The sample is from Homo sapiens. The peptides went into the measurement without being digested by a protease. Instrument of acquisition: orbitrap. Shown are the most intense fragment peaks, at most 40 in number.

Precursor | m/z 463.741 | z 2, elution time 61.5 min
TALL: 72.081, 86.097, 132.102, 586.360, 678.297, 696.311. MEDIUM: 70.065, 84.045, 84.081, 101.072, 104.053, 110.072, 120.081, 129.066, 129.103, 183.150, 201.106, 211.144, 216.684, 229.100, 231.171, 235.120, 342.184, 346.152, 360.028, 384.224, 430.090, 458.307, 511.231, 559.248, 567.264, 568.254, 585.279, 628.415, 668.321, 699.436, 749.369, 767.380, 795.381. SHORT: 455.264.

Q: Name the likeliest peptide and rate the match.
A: HPEFGQVL
Probability correct: 98%

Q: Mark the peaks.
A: 70.065 imm. P | 72.081 imm. V | 84.045 imm. E-H2O | 86.097 imm. L/I | 101.072 imm. Q | 110.072 imm. H | 120.081 imm. F | 132.102 y1 | 231.171 y2 | 235.120 b2 | 346.152 b3-H2O | 511.231 b4 | 559.248 int PEFGQ | 568.254 b5 | 668.321 a6 | 678.297 b6-H2O | 696.311 b6 | 795.381 b7

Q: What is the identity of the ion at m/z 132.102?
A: The ion observed at m/z 132.102 is y1. It represents the last residue (L), charge 1+.

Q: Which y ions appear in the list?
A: y1 and y2.